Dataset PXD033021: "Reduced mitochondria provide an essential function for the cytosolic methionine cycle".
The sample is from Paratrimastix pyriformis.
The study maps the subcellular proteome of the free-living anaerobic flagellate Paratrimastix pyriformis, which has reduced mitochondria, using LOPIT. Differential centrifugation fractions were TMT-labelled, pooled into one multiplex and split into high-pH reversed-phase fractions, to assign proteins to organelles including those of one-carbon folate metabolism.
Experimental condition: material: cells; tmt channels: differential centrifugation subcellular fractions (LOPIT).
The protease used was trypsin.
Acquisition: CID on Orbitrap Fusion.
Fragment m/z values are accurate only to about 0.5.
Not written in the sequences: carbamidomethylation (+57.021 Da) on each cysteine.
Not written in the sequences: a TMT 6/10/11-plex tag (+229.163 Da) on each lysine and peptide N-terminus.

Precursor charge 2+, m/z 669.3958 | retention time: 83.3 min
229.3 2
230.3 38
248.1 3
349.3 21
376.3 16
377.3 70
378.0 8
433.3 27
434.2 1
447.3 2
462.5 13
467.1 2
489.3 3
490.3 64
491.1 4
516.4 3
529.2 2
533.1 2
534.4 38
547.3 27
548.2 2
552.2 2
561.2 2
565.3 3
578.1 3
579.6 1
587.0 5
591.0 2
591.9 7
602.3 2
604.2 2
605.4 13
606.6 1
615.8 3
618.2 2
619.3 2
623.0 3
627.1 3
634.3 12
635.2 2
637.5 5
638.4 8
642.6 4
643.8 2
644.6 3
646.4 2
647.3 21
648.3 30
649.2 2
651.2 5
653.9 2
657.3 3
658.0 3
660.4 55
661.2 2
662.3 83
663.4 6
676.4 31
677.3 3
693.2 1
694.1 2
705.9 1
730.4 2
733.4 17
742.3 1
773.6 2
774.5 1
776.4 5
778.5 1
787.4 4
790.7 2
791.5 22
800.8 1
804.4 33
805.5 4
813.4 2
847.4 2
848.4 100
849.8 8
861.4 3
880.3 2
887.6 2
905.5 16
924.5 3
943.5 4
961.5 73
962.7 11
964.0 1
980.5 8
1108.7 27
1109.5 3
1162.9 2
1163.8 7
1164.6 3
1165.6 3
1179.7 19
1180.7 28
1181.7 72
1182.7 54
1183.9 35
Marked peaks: 376.3 [y1], 433.3 [y2], 534.4 [y3], 605.4 [y4], 662.3 [y5], 791.5 [y6], 848.4 [y7], 961.5 [y8], 377.3 [b1], 490.3 [b2], 547.3 [b3], 676.4 [b4], 733.4 [b5], 804.4 [b6], 905.5 [b7], 943.5 [y8-H2O], 349.3 [a1], 648.3 [a4], 660.4 [precursor-H2O^2], 434.2 [y2 M+1], 491.1 [b2 M+1], 548.2 [b3 M+1], 606.6 [y4 M+1], 663.4 [y5 M+1], 677.3 [b4 M+1], 805.5 [b6 M+1], 962.7 [y8 M+1]
Best match: FLGEGATGK - secure, 99%
Molecular formula: C55[13C]8H102N12[15N]2O17
Precursor error: +1.0 ppm
Organism: Paratrimastix pyriformis
Order taken from the database: none